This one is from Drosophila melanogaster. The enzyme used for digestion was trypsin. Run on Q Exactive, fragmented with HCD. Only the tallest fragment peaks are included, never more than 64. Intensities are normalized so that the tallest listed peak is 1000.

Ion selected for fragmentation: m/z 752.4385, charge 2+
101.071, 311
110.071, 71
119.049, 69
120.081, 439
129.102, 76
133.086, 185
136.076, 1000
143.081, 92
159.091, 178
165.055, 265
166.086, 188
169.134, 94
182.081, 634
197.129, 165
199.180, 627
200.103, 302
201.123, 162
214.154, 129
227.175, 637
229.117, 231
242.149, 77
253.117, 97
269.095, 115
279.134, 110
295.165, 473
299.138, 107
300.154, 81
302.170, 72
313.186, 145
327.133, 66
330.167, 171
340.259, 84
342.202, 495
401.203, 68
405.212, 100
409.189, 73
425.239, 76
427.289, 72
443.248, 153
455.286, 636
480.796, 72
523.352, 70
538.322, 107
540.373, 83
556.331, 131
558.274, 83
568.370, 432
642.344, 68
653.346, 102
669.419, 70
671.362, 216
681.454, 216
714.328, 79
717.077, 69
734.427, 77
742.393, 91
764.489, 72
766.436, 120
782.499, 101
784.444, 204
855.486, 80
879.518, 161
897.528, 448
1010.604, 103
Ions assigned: y1 at 182.081; y2 at 295.165; b2 at 227.175; b3 at 340.259; b4 at 455.286; b5 at 568.370; b6 at 681.454; b7 at 782.499; b8 at 897.528; b9 at 1010.604; y3-H2O at 405.212; b7-H2O at 764.489; b8-H2O at 879.518; a2 at 199.180; a4 at 427.289; a5 at 540.373; internal-AQ at 200.103; internal-ID-CO at 201.123; internal-QL-CO at 214.154; internal-ID at 229.117; internal-QL at 242.149; internal-DIA at 300.154; internal-IAQ at 313.186; internal-LTD at 330.167; internal-IID at 342.202; internal-TDIA at 401.203; internal-DLLT at 443.248; imm Q at 101.071; imm Y at 136.076
Proposed peptide: LIIDLLTDIAQLY
P(correct): 99%
Theoretical neutral mass: 1502.8596 Da | Error: +1.9 ppm | Share of listed intensity explained: 66% | Bond coverage: 10 of 12 | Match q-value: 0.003 | Organism: Drosophila melanogaster | Measured neutral mass: 1502.862 Da | Residues the ladder does not order: A10-Q11